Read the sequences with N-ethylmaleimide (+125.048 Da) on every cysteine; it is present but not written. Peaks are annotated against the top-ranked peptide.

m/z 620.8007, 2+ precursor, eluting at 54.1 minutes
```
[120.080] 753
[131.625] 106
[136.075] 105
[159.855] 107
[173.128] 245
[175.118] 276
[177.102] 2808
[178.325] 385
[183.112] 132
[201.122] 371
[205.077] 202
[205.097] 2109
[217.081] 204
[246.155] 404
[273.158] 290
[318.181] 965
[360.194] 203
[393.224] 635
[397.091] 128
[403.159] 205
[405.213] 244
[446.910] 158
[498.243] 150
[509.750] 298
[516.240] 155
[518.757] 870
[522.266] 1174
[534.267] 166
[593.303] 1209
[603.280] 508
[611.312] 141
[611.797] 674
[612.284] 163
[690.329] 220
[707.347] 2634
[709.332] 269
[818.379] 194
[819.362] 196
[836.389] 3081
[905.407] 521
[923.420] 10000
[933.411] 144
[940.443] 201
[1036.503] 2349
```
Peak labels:
- 175.118: y1 +R
- 246.155: y2 +A
- 393.224: y3 +F
- 522.266: y4 +E
- 593.303: y5 +A
- 707.347: y6 +N
- 836.389: y7 +E
- 923.420: y8 +S
- 1036.503: y9 +L
- 518.757: y9^2
- 205.097: b2 +GF
- 318.181: b3 +L
- 405.213: b4 +S
- 818.379: y7-H2O
- 819.362: y7-NH3
- 905.407: y8-H2O
- 509.750: y9-H2O^2
- 516.240: b5-H2O
- 177.102: a2
- 611.797: parent-H2O^2
- 612.284: parent-NH3^2
- 173.128: internal LS-CO
- 183.112: internal LS-H2O
- 201.122: internal LS
- 217.081: internal SE
- 120.080: imm. F
Call: GFLSENAEFAR (prob. 99%)
Modifications: none; Molecular formula: C55H81N15O18; Monoisotopic mass: 1239.5884 Da; Cleavages seen: 9 of 10; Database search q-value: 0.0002; Precursor neutral mass: 1239.587 Da; Specificity: one end was not made by the enzyme

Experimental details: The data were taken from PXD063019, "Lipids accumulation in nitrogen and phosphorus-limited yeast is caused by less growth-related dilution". Species listed for the study: Yarrowia lipolytica and Rhodotorula toruloides. Recorded for this sample: strain: IFO0880; material: cells; method: label-free data-dependent acquisition, Orbitrap Fusion Lumos. Enzyme: trypsin. Fragmentation used: HCD.